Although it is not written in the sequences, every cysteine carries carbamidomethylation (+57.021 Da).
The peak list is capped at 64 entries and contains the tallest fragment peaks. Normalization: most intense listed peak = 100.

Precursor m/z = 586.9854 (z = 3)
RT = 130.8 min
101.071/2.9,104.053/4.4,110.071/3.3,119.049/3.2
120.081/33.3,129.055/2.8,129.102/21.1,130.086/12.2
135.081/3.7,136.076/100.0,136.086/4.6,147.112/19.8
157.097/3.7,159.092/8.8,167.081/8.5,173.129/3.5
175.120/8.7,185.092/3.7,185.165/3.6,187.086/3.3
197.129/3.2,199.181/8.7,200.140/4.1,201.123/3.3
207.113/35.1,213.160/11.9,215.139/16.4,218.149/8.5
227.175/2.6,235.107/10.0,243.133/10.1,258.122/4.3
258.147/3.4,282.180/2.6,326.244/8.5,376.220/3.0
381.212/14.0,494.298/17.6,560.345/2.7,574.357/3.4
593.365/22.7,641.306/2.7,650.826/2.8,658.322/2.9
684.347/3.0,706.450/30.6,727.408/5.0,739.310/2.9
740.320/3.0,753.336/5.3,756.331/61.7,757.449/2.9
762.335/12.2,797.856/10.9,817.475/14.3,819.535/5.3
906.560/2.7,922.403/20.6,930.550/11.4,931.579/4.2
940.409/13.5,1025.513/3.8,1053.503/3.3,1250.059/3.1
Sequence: RFSYSDPSIIVLYAK, probability 0.99
Theoretical neutral mass: 1757.9352 Da
Precursor error: -0.5 ppm
Bonds covered: 10 of 14
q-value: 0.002
Measured neutral mass: 1757.934 Da
Peptide ends: one end was not made by the enzyme
Order taken from the database: R1-S5
Identified fragments:
* 120.081 = F immonium
* 129.102 = y1-H2O
* 130.086 = y1-NH3
* 136.076 = Y immonium
* 147.112 = y1
* 157.097 = internal-PS-CO
* 167.081 = internal-PS-H2O
* 185.092 = internal-PS
* 185.165 = internal-IV-CO
* 199.181 = internal-II-CO
* 200.140 = y2-H2O
* 201.123 = y2-NH3
* 207.113 = internal-FS-CO
* 213.160 = internal-IV
* 218.149 = y2
* 227.175 = internal-II
* 235.107 = internal-FS
* 326.244 = internal-IIV
* 376.220 = internal-VLY
* 381.212 = y3
* 494.298 = y4
* 593.365 = y5
* 641.306 = b5
* 706.450 = y6
* 739.310 = b6-NH3
* 756.331 = b6
* 819.535 = y7
* 906.560 = y8
* 922.403 = b8-H2O
* 940.409 = b8
* 1053.503 = b9

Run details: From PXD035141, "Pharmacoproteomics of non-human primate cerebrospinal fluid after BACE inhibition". Taxonomy: Macaca mulatta. Recorded for this sample: material: cerebrospinal fluid. The digestion used trypsin. The instrument was Q Exactive, and the fragmentation method was HCD.